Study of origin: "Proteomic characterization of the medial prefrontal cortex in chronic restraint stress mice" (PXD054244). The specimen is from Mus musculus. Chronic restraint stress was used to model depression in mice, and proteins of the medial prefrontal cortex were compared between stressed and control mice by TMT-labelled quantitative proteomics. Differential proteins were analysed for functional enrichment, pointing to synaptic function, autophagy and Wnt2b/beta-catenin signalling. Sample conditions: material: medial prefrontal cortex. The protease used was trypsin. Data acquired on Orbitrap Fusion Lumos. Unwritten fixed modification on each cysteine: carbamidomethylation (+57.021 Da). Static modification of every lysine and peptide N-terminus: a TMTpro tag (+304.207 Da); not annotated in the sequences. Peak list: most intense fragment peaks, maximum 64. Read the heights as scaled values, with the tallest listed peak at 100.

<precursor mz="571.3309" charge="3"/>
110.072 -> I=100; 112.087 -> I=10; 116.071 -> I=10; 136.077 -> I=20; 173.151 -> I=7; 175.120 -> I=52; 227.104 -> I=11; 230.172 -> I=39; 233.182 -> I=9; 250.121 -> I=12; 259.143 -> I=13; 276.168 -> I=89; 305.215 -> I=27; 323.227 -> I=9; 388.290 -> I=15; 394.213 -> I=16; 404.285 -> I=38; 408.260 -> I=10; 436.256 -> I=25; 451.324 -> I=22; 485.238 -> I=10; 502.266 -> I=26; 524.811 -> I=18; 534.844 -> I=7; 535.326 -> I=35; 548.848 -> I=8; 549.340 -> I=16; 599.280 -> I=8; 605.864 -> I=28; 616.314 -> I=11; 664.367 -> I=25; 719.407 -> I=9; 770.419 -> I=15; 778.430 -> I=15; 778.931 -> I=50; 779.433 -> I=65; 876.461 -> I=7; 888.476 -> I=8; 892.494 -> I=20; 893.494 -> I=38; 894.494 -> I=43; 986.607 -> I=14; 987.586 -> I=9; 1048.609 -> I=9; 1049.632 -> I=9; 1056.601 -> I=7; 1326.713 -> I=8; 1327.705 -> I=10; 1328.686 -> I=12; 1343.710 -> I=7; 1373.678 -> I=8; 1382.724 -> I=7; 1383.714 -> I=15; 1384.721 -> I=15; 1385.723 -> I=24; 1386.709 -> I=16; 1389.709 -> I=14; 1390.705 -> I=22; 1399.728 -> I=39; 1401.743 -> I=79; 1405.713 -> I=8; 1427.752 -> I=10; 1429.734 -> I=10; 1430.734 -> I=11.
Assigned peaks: 175.12: y1 +R | 276.17: y2 +T | 502.27: y4 +PE | 616.31: y5 +N | 1048.61: y6 +K | 524.81: y6++ | 436.26: b1 +M | 549.34: b2 +L | 664.37: b3 +D | 548.85: b4++ +K | 605.86: b5++ +N | 259.14: y2-NH3 | 485.24: y4-NH3 | 599.28: y5-NH3 | 408.26: a1 | 112.09: R-NH3 immonium | 305.22: tag ion
Top candidate: MLDKNPETR (prob. 0.99)
Mods: only the fixed ones; Calculated monoisotopic mass: 1710.9584 Da; Mass error: +7.3 ppm; Share of listed intensity explained: 28%; Bonds covered: 7 of 8; Protein match: Calcium/calmodulin-dependent protein kinase kinase 1 (Camkk1, Q8VBY2); Residues: 389-397; Protein's organism: Mus musculus